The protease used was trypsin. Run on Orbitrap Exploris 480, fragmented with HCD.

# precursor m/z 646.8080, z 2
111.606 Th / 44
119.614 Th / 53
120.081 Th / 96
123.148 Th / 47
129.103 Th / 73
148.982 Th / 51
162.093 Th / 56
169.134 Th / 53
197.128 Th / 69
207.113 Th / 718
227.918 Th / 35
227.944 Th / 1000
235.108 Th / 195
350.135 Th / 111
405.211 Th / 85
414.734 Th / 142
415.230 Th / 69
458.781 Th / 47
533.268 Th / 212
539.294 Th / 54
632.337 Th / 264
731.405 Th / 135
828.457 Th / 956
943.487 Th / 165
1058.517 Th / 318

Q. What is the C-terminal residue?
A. Arginine (R).

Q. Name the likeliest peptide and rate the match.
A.
- SFDDPVVQTER	firm, 99%

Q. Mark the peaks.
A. 120.081 imm. F | 169.134 internal PV-28 | 197.128 internal PV | 207.113 a2 | 235.108 b2 | 350.135 b3 | 405.211 y3 | 414.734 y7^2+ | 533.268 y4 | 632.337 y5 | 731.405 y6 | 828.457 y7 | 943.487 y8 | 1058.517 y9